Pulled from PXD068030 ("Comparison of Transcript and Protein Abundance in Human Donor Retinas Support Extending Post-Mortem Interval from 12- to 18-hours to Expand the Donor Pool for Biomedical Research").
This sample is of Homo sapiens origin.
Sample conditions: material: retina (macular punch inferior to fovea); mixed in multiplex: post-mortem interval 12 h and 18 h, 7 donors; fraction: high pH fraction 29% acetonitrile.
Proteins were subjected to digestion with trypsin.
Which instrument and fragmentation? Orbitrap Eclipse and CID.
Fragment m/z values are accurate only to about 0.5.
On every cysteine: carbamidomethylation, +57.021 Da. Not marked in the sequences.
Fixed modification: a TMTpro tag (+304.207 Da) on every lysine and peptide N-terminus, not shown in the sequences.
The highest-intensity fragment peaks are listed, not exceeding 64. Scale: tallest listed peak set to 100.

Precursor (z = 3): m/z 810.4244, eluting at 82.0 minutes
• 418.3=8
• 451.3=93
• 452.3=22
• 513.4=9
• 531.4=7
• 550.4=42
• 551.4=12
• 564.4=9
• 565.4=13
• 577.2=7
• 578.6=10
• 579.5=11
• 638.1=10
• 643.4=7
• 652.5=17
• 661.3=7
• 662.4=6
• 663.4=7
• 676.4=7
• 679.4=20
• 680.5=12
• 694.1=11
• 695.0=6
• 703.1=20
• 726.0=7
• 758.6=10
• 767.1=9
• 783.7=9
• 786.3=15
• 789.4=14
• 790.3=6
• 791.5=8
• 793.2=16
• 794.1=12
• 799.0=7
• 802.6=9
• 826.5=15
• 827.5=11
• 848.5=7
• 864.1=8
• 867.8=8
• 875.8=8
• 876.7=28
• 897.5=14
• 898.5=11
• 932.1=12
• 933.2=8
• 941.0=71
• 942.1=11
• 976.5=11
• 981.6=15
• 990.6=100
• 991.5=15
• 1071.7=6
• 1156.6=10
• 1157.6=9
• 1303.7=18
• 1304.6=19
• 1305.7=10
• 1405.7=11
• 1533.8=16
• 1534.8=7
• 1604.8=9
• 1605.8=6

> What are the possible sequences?
LLMSEDYFTQAM[Oxidation]EVK (0.99)

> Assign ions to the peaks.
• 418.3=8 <b1>
• 451.3=93 <y1>
• 452.3=22 <y1 isotope>
• 513.4=9 <b2-18 or y6^2+>
• 531.4=7 <b2>
• 550.4=42 <y2>
• 551.4=12 <y2 isotope>
• 564.4=9 <unknown>
• 565.4=13 <unknown>
• 577.2=7 <unknown>
• 578.6=10 <unknown>
• 579.5=11 <unknown>
• 638.1=10 <unknown>
• 643.4=7 <b8-18^2+>
• 652.5=17 <b8^2+>
• 661.3=7 <unknown>
• 662.4=6 <unknown>
• 663.4=7 <unknown>
• 676.4=7 <unknown>
• 679.4=20 <y3>
• 680.5=12 <unknown>
• 694.1=11 <b9-18^2+>
• 695.0=6 <unknown>
• 703.1=20 <b9^2+>
• 726.0=7 <unknown>
• 758.6=10 <unknown>
• 767.1=9 <b10^2+>
• 783.7=9 <unknown>
• 786.3=15 <unknown>
• 789.4=14 <unknown>
• 790.3=6 <unknown>
• 791.5=8 <unknown>
• 793.2=16 <unknown>
• 794.1=12 <unknown>
• 799.0=7 <unknown>
• 802.6=9 <b11^2+>
• 826.5=15 <y4>
• 827.5=11 <unknown>
• 848.5=7 <unknown>
• 864.1=8 <unknown>
• 867.8=8 <unknown>
• 875.8=8 <unknown>
• 876.7=28 <unknown>
• 897.5=14 <y5>
• 898.5=11 <unknown>
• 932.1=12 <unknown>
• 933.2=8 <unknown>
• 941.0=71 <unknown>
• 942.1=11 <unknown>
• 976.5=11 <unknown>
• 981.6=15 <unknown>
• 990.6=100 <unknown>
• 991.5=15 <unknown>
• 1071.7=6 <unknown>
• 1156.6=10 <b7>
• 1157.6=9 <b7 isotope>
• 1303.7=18 <b8>
• 1304.6=19 <unknown>
• 1305.7=10 <unknown>
• 1405.7=11 <unknown>
• 1533.8=16 <y10-18>
• 1534.8=7 <unknown>
• 1604.8=9 <unknown>
• 1605.8=6 <unknown>

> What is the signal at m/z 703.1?
The identity of the m/z 703.1 peak is b9^2+: the first 9 residues (LLMSEDYFT), charge 2+.

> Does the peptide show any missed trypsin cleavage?
No site was missed.